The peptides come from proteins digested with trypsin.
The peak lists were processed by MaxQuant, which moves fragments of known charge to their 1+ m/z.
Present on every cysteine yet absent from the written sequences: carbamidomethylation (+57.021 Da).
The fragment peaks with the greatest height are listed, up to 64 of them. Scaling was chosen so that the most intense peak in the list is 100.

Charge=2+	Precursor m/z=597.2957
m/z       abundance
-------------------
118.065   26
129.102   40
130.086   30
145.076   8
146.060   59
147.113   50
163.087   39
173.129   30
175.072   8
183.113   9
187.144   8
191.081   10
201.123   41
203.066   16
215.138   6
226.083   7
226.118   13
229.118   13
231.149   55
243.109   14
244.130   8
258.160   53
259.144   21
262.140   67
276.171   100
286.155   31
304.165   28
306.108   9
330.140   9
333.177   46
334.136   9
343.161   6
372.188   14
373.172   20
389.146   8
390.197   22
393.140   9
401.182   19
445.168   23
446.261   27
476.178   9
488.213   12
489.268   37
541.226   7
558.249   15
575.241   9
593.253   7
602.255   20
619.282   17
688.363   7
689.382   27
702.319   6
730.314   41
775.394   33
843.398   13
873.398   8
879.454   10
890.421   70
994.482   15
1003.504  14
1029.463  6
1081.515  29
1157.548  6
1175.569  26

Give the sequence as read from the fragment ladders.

Taking the precursor at m/z 597.2957 with its charge of 2+, we get a neutral mass of 1192.577 Da.

y series | from C-terminus | start H2O + H+ (19.018):
y1 147.113: +128.095 = K
y2 262.140: +115.027 = D
y3 333.177: +71.037 = A
y4 446.261: +113.084 = L/I
y6 688.363: +242.102 = maybe N + Q; order not shown
y7 775.394: +87.031 = S
y8 890.421: +115.027 = D
y9 1003.504: +113.083 = L/I
The last y ion falls 190.08 short of MH+, which corresponds to W(+3.99)

Together the steps give W[+3.9949]LDS(242.102 Da)LADK, with each open stretch written as its mass. L = Leu or Ile.

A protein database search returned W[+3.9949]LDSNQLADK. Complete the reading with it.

NQ weighs 242.102, for the gap of 242.102.
Whole peptide: calculated 1192.572 Da, measured 1192.577.

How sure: highly likely, 90%
Matched peaks: 129.102 = y1-18, 130.086 = y1-17, 147.113 = y1, 163.087 = a1, 175.072 = internal DS-28, 201.123 = internal LD-28, 203.066 = internal DS, 229.118 = internal LD, 243.109 = internal NQ, 244.130 = y2-18, 262.140 = y2, 276.171 = a2, 286.155 = b2-18, 304.165 = b2, 330.140 = internal SNQ, 333.177 = y3, 401.182 = b3-18, 445.168 = internal DSNQ, 446.261 = y4, 488.213 = b4-18, 602.255 = b5-18, 688.363 = y6, 730.314 = b6-18, 775.394 = y7, 843.398 = b7-18, 873.398 = y8-17, 890.421 = y8, 1003.504 = y9, 1029.463 = b9-18